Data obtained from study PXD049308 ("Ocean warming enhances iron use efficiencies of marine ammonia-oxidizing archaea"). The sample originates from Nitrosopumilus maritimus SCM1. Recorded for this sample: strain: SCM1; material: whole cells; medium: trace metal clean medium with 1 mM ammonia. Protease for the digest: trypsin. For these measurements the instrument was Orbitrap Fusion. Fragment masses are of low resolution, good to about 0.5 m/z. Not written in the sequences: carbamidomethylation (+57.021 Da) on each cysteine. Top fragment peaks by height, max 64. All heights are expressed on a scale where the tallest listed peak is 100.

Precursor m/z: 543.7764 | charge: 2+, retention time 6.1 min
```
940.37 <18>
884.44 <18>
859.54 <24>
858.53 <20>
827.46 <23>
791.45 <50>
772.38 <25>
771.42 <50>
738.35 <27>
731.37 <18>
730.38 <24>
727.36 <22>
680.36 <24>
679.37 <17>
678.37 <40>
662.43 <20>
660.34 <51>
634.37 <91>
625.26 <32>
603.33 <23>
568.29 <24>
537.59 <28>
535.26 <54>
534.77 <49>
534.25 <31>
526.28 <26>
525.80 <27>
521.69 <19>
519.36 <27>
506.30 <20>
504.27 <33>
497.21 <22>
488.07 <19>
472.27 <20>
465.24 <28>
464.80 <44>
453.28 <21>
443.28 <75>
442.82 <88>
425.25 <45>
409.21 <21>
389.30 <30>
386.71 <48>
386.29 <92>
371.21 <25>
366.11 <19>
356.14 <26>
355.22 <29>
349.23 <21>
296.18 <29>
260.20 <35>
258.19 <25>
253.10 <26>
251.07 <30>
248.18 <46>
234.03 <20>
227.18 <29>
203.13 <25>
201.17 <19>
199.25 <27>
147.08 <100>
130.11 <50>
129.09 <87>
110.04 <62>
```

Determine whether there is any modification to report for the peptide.
None to report.

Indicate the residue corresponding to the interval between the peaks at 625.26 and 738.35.
Here the gap is 113.09, a match for leucine or isoleucine (L/I) with its residue mass of 113.08.

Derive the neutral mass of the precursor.
Applying (m/z − 1.00728) × 2 yields 1085.538 Da.

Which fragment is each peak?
{"110.04": "immonium H", "129.09": "y(1)-H2O", "147.08": "y(1)", "203.13": "b(2)", "248.18": "y(2)", "260.20": "y(5)++", "349.23": "y(3)", "386.29": "y(7)++", "425.25": "a(4)", "442.82": "y(8)++", "453.28": "b(4)", "519.36": "y(5)", "534.77": "p-H2O++", "568.29": "b(5)", "625.26": "b(6)", "634.37": "y(6)", "738.35": "b(7)", "771.42": "y(7)", "772.38": "y(7) 13C", "884.44": "y(8)", "940.37": "b(9)"}

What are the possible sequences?
SDLHDGITTK, probability 0.99

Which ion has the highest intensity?
m/z: 147.08 | Ion: y(1) | Description: the last residue (K), charge 1+

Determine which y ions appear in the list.
y1, y2, y3, y5, y6, y7 and y8.